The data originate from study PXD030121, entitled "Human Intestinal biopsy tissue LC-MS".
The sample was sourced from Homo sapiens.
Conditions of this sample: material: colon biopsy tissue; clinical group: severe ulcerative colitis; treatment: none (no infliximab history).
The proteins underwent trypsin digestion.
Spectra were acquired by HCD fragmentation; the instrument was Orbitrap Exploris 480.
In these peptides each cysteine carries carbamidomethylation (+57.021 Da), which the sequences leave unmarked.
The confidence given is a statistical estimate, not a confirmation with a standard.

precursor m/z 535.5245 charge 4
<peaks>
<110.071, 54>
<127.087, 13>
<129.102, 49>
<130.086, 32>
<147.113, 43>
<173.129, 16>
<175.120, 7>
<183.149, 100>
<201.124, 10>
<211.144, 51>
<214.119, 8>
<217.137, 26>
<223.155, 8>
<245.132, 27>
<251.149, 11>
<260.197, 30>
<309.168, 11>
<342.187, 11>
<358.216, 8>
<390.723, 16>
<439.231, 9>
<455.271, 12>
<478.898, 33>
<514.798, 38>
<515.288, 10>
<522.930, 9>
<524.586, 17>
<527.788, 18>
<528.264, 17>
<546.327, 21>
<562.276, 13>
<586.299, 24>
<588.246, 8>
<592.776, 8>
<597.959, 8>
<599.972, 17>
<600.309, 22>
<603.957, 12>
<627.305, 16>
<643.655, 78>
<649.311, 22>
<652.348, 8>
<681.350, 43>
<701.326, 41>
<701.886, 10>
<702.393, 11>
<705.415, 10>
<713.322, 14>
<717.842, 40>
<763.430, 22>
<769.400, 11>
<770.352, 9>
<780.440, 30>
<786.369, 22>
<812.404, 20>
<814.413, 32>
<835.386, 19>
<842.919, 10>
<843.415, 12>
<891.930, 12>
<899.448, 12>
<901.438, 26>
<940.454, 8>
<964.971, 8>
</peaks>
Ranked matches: {"PLMIIHHLDECPHSQALK": "firm"}
Modified residues: only the fixed ones
Elemental formula: C94H151N27O26S2
Monoisotopic mass: 2138.0765 Da
Precursor mass error: -3.6 ppm
Explained intensity: 67%
From protein: Anterior gradient protein 2 homolog (AGR2, O95994)
Protein's organism: Homo sapiens
Observed mass: 2138.069 Da
Order taken from the database: D9-E10, P12-H13, S14-A16
Annotated peaks: 110.071 immonium H, 129.102 y(1)-H2O, 130.086 y(1)-NH3, 147.113 y(1), 183.149 a(2), 211.144 b(2), 217.137 int. LM-CO, 223.155 int. IH-CO, 245.132 int. LM, 251.149 int. IH, 260.197 y(2), 342.187 b(3), 358.216 int. LMI, 390.723 y(7)++, 455.271 b(4), 478.898 y(12)+++, 524.586 y(13)+++, 546.327 y(5), 562.276 y(14)+++, 592.776 y(10)++, 599.972 y(15)+++, 600.309 b(10)++, 627.305 b(16)+++, 643.655 y(16)+++, 649.311 y(11)++, 681.350 y(17)+++, 705.415 b(6), 717.842 y(12)++, 780.440 y(7), 786.369 y(13)++, 842.919 y(14)++, 843.415 y(14)++ isotope, 899.448 y(15)++, 940.454 y(8), 964.971 y(16)++